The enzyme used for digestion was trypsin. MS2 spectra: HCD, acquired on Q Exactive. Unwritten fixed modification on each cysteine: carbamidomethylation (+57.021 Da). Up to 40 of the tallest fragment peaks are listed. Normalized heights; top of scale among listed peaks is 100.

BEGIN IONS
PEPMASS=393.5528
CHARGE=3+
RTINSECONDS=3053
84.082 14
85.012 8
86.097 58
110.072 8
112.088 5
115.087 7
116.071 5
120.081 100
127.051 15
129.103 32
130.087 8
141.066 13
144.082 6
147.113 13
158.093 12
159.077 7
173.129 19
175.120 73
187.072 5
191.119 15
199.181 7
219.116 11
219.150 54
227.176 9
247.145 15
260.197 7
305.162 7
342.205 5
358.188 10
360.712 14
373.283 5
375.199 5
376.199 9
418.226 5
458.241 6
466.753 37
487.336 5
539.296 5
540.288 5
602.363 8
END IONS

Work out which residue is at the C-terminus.
Arginine (R)

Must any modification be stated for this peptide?
None to report.

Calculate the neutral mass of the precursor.
It comes to 1177.637 Da, via (m/z − 1.00728) × 3.

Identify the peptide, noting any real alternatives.
VFPDREFLR
ID confidence: 90%

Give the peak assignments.
m/z 120.081: imm F
m/z 175.120: y1+
m/z 86.097: imm L/I
m/z 219.150: a2+
m/z 466.753: y7++
m/z 247.145: b2+
m/z 360.712: y5++
m/z 158.093: y1-NH3+
m/z 458.241: y7-NH3++
m/z 112.088: imm R-NH3
m/z 418.226: y6++
m/z 540.288: y8++

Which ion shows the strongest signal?
You are looking at imm F at m/z 120.081, which corresponds to the immonium ion of phenylalanine.

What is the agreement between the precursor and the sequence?
We calculate m/z 393.5487, so the error is +10.3 ppm.

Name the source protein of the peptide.
Putative bacteriochlorophyllide d C-12(1)-methyltransferase (KsCSTR_20980, Q1Q2X1, Kuenenia stuttgartiensis), residues 153 to 161.